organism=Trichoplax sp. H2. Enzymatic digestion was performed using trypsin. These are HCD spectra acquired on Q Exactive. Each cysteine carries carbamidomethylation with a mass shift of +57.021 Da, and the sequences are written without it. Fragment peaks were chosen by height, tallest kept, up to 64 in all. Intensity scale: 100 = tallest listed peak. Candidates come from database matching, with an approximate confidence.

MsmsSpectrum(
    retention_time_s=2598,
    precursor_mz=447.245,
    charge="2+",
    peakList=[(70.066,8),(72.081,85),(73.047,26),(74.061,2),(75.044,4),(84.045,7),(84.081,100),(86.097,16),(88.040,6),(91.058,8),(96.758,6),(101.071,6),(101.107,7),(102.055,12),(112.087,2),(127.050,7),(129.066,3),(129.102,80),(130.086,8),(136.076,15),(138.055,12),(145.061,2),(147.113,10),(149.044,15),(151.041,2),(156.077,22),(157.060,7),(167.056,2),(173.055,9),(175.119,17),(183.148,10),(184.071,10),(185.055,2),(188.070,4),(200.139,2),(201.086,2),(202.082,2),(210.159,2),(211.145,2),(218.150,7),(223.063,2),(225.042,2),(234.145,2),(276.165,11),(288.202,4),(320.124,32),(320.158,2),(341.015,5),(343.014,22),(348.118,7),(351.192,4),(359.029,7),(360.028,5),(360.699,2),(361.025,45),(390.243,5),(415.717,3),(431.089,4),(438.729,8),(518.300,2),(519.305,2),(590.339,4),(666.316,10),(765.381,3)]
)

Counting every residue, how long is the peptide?
Residue count: 7.

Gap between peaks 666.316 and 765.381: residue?
A residue mass of 99.068, that of valine (V), matches the observed gap of 99.065.

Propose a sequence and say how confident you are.
KVNFETR (probable)

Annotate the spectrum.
{"Imm-V": 72.081, "Imm-T": 74.061, "Imm-E-H2O": 84.045, "Imm-K-NH3": 84.081, "a1": 101.107, "Imm-E": 102.055, "Imm-R-NH3": 112.087, "y1": 175.119, "b2-H2O": 210.159, "b2-NH3": 211.145, "y2": 276.165, "parent-NH3++": 438.729, "y5": 666.316, "y6": 765.381}

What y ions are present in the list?
y1, y2, y5 and y6.